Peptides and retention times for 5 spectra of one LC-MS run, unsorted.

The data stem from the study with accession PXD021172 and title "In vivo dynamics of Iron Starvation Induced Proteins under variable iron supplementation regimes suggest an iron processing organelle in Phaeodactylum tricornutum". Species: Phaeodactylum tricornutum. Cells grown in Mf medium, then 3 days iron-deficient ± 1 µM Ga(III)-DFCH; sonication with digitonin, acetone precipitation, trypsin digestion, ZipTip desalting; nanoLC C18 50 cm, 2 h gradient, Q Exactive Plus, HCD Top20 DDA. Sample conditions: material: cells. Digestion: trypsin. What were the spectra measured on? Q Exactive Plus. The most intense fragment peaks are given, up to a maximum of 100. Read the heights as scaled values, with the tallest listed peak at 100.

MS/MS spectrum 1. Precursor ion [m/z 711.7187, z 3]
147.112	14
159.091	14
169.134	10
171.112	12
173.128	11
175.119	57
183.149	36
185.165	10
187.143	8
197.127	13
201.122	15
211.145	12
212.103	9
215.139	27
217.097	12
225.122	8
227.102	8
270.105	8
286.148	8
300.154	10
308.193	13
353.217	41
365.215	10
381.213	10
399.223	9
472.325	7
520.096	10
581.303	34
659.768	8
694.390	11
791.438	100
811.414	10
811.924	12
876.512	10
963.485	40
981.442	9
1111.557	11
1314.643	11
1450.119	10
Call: EIGVLPPIGFFD[+57.0215]PLGFTTR
Certainty: very likely, 90%
Fragment matches: 171.112 = internal IG, 175.119 = y1, 183.149 = internal LP-CO, 211.145 = internal LP, 215.139 = a2, 225.122 = b2-H2O, 270.105 = internal D[+57.0215]P, 300.154 = b3, 308.193 = internal LPP, 365.215 = internal PPIG, 381.213 = b4-H2O, 399.223 = b4, 581.303 = y5, 694.390 = y6, 791.438 = y7, 811.414 = y14 2+, 876.512 = b9, 963.485 = y8, 1314.643 = y11
Eluted at 93.1 min

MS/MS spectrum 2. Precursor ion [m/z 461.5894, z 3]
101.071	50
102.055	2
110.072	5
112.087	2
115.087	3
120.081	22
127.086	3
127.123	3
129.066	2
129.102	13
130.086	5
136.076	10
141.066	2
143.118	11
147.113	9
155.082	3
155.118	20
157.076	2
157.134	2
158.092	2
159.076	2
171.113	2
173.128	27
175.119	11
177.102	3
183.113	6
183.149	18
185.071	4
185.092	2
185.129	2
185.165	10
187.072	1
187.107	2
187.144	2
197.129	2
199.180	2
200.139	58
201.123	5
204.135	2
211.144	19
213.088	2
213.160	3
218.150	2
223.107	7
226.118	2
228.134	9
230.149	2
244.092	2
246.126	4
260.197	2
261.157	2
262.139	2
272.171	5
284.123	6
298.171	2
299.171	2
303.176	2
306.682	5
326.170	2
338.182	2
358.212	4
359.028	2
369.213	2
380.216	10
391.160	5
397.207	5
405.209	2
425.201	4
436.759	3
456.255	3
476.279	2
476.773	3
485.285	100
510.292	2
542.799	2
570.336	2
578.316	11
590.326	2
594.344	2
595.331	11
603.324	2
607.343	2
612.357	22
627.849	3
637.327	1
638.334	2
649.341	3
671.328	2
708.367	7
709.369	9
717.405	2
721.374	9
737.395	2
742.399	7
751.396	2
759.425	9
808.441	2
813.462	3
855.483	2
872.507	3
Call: [+57.0215]-AVADPLFPSRPR
Certainty: very likely, 85%
Also possible: something unlisted [long shot, 15%]
Fragment matches: 101.071 = a1, 112.087 = immonium R-NH3, 120.081 = immonium F, 129.066 = b1, 143.118 = internal VA-CO, 158.092 = y1-NH3, 159.076 = internal AD-CO, 171.113 = internal VA, 175.119 = y1, 183.149 = internal PL-CO, 185.092 = internal PS, 187.072 = internal AD, 200.139 = a2, 211.144 = internal PL, 213.088 = internal DP, 228.134 = b2, 261.157 = internal LF, 272.171 = y2, 284.123 = internal ADP, 298.171 = y5-NH3 2+, 299.171 = b3, 306.682 = y5 2+, 326.170 = internal DPL, 358.212 = internal PLF, 380.216 = y6 2+, 397.207 = internal ADPL, 436.759 = y7 2+, 476.279 = y8-H2O 2+, 476.773 = y8-NH3 2+, 485.285 = y8 2+, 542.799 = y9 2+, 578.316 = y10 2+, 594.344 = y5-H2O, 595.331 = y5-NH3, 612.357 = y5, 627.849 = y11 2+, 742.399 = y6-NH3, 759.425 = y6, 855.483 = y7-NH3, 872.507 = y7
Eluted at 33.9 min

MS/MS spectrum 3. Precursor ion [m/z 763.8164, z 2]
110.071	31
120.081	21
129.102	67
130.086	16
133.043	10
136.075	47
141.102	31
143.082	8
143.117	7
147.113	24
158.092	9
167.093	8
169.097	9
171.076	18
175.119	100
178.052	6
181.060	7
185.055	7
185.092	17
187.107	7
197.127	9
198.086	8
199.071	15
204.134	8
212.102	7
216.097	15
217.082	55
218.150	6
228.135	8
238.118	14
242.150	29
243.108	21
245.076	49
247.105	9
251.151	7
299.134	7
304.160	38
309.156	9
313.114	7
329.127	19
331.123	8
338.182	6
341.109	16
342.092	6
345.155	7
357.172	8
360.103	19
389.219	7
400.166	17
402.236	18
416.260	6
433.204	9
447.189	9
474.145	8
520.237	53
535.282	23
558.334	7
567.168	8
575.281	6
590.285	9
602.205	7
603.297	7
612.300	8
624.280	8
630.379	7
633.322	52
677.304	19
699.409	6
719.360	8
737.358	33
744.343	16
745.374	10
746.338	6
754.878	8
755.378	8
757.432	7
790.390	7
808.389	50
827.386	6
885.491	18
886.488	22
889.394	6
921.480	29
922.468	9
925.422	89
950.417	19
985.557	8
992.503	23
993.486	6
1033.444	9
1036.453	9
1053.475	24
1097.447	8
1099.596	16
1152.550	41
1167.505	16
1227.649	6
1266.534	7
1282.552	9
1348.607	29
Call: DEDNQYELSEER
Certainty: near certain, 99%
Fragment matches: 136.075 = immonium Y, 158.092 = y1-NH3, 175.119 = y1, 217.082 = a2, 245.076 = b2, 304.160 = y2, 342.092 = b3-H2O, 360.103 = b3, 433.204 = y3, 474.145 = b4, 520.237 = y4, 602.205 = b5, 633.322 = y5, 744.343 = y6-H2O, 925.422 = y7, 1036.453 = y8-NH3, 1053.475 = y8, 1282.552 = y10
Eluted at 30.0 min

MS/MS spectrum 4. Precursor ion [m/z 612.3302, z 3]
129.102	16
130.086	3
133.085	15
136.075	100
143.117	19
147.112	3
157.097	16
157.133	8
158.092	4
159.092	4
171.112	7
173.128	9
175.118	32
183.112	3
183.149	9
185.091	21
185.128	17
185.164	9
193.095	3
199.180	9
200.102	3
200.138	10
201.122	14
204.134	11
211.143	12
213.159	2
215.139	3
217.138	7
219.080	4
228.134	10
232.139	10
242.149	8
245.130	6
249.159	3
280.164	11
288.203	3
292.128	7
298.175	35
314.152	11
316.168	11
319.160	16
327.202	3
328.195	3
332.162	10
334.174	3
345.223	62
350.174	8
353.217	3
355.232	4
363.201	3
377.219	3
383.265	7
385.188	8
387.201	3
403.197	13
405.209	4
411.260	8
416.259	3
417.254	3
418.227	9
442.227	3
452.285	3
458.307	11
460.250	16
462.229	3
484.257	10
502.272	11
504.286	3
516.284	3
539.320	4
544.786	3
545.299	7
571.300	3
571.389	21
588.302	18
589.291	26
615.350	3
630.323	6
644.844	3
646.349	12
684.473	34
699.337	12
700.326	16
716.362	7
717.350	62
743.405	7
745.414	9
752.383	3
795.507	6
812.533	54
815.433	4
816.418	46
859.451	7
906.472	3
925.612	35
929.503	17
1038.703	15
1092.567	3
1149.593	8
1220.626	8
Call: ISMLAVAGYLVQEN[+0.9840]GIR
Certainty: near certain, 98%
Fragment matches: 136.075 = immonium Y, 143.117 = internal AV-CO, 157.133 = internal LA-CO, 158.092 = y1-NH3, 171.112 = internal AV, 173.128 = a2, 175.118 = y1, 183.112 = b2-H2O, 185.128 = internal LA, 185.164 = internal LV-CO, 200.138 = internal VQ-CO, 201.122 = b2, 213.159 = internal LV, 217.138 = internal ML-CO, 219.080 = internal SM, 228.134 = internal VQ, 242.149 = internal AVA, 245.130 = internal ML, 288.203 = y2, 292.128 = internal AGY, 314.152 = b3-H2O, 316.168 = internal MLA, 328.195 = y3-NH3, 332.162 = b3, 334.174 = internal GYL, 345.223 = y3, 350.174 = y6-H2O 2+, 355.232 = internal LAVA, 403.197 = internal SMLA, 405.209 = internal AGYL, 460.250 = y4, 516.284 = b5, 589.291 = y5, 615.350 = b6, 699.337 = y6-H2O, 700.326 = y6-NH3, 717.350 = y6, 743.405 = b8, 816.418 = y7, 906.472 = b9, 929.503 = y8, 1092.567 = y9, 1149.593 = y10, 1220.626 = y11
Eluted at 80.3 min

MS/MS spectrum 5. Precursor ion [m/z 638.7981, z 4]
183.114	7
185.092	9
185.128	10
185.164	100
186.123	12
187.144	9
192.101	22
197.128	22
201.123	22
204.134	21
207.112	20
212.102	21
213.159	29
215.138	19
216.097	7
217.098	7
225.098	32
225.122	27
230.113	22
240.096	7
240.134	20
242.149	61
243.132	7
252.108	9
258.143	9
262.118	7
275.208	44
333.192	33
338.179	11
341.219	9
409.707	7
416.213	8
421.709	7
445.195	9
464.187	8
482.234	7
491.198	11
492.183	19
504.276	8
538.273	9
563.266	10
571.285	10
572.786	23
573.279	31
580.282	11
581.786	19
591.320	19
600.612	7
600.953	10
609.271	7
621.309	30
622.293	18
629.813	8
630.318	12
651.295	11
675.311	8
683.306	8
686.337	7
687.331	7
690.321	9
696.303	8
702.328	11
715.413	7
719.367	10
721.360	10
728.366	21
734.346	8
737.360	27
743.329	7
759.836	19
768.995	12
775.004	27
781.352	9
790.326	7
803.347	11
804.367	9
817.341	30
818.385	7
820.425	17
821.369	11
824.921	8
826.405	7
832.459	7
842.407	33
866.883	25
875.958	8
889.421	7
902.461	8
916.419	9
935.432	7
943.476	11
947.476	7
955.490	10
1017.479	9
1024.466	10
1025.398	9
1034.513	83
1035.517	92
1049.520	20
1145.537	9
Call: VLQENHVVN[+0.9840]GC[+57.0215]C[+57.0215]WLNHSNDKK
Certainty: near certain, 99%
Fragment matches: 185.164 = a2, 213.159 = b2, 275.208 = y2, 341.219 = b3, 421.709 = y7 2+, 504.276 = y4, 571.285 = y9 2+, 591.320 = y5, 651.295 = y10 2+, 721.360 = b6, 728.366 = y6, 759.836 = y12 2+, 817.341 = y13 2+, 818.385 = y20 3+, 820.425 = b7, 842.407 = y7, 866.883 = y14 2+, 902.461 = b8-NH3, 916.419 = y15 2+, 955.490 = y8, 1034.513 = b9, 1035.517 = b9 iso1
Eluted at 28.3 min